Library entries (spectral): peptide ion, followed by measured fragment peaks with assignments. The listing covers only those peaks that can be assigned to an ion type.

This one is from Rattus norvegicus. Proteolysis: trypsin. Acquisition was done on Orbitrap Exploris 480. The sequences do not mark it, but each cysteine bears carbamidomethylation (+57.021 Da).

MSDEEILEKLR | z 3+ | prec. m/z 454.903
658.425/999 (y5)
771.508/552 (y6)
545.340/508 (y4)
203.066/377 (internal SD)
900.549/339 (y7)
461.152/311 (internal SDEE)
1231.652/297 (y10)
416.298/292 (y3)
175.119/247 (y1)
332.109/225 (internal SDE)
245.077/217 (internal DE)
191.085/215 (a2)
259.092/186 (internal EE)
515.302/174 (y8++)
374.118/146 (internal DEE)
200.139/144 (y3-NH3++)
217.082/138 (internal DE-CO)
1144.622/138 (y9)
288.203/128 (y2)
1011.584/107 (y8-H2O)
1029.596/100 (y8)
175.071/98 (internal SD-CO)
Posterior probability: 0.99

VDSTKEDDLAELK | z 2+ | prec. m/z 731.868
129.102/999 (y1-H2O)
147.113/343 (y1)
260.197/316 (y2)
932.456/302 (y8)
215.103/203 (b2)
722.861/201 (p-H2O++)
624.820/178 (y11++)
1060.554/158 (y9)
682.332/150 (y12++)
803.415/135 (y7)
573.361/114 (y5)
1203.535/112 (b11)
890.367/111 (b8)
187.108/100 (a2)
1248.633/91 (y11)
530.780/90 (y9++)
230.150/88 (internal TK)
371.229/80 (y3-H2O)
460.277/72 (y4)
1003.460/70 (b9)
Posterior probability: 0.99

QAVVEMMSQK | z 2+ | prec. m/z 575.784
129.102/999 (y1-H2O)
753.327/973 (y6)
852.395/786 (y7)
182.092/661 (b2-H2O)
624.284/653 (y5)
362.203/646 (y3)
172.108/540 (a2)
200.103/519 (b2)
951.463/494 (y8)
147.113/492 (y1)
566.778/429 (p-H2O++)
493.244/354 (y4)
299.171/334 (b3)
640.312/304 (b6-H2O)
258.145/275 (y2-NH3)
509.272/263 (b5-H2O)
229.118/248 (internal VE)
381.212/146 (b4-NH3)
216.098/138 (internal SQ)
771.352/132 (b7-H2O)
360.158/125 (internal VEM)
380.229/115 (b4-H2O)
Posterior probability: 0.99